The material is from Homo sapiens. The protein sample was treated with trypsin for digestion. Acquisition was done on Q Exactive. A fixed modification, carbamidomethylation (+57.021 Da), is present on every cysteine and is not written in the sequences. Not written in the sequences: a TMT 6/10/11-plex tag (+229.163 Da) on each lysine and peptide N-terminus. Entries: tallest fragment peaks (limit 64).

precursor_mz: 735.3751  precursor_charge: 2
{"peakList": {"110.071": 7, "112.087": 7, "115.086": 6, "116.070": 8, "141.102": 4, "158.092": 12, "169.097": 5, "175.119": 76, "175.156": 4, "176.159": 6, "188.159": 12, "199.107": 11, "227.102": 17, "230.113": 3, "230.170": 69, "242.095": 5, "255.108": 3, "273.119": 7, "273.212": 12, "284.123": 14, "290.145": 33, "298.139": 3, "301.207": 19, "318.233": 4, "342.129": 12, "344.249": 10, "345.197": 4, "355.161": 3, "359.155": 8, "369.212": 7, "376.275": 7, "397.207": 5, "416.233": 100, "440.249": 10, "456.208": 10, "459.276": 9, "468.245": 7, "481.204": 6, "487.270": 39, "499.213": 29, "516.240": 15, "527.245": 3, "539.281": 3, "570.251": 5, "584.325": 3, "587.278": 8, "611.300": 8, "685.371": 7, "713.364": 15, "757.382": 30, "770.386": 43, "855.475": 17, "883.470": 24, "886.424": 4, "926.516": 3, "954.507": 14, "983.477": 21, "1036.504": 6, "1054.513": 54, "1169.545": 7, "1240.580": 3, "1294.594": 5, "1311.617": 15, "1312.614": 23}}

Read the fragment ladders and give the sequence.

Given a precursor m/z of 735.3751 and a charge of 2+, the neutral mass equals 1468.736 Da.

y ladder, read from the C-terminal end, beginning with water plus a proton (19.018):
y1 175.119: +156.101 = R
y2 290.145: +115.026 = D
y4 516.240: +226.095 = a gap that could be E + P
y5 587.278: +71.038 = A
y7 757.382: +170.104 = a gap that could be A + V, or G + L/I
y8 886.424: +129.042 = E
y9 983.477: +97.053 = P
y10 1054.513: +71.036 = A
y11 1169.545: +115.032 = D
The gap from the last y ion to the whole peptide (MH+) is 300.20, which corresponds to A with the terminal +229.16

Take a proton (1.007) as the start and read the b series from the N-terminus:
b1 301.207: +300.200 = A with the terminal +229.16
b2 416.233: +115.026 = D
b3 487.270: +71.037 = A
b4 584.325: +97.055 = P
b5 713.364: +129.039 = E
b6 770.386: +57.022 = G
b7 883.470: +113.084 = L/I
b8 954.507: +71.037 = A

Partial sequence: ADAPEGLA[226.095 Da]DR. L is written for L/I.

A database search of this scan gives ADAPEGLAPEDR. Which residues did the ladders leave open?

226.095 Da is PE, whose residues add up to 226.095.
Total: 1468.736 Da calculated, 1468.736 Da from the precursor.

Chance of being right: 99%
Peak identities:
b2: 416.23
y1: 175.12
tag ion: 230.17
y10: 1054.51
b6: 770.39
b3: 487.27
y2: 290.15
y7: 757.38
y4-17: 499.21
b7: 883.47
y9: 983.48
b1: 301.21
int. PE: 227.10
a7: 855.48
y4: 516.24
b5: 713.36
b8: 954.51
int. DAP: 284.12
a1: 273.21
int. PED: 342.13
y1-17: 158.09
int. PE-28: 199.11
a3: 459.28
y5: 587.28
y2-17: 273.12
immonium R-17: 112.09
int. PEGLA: 468.25
y11: 1169.55
a5: 685.37
y10-18: 1036.50
int. PEGL: 397.21
int. AP: 169.10
y5-17: 570.25
y8: 886.42
int. AP-28: 141.10
b4: 584.33
a8: 926.52
int. APE: 298.14
int. APEG: 355.16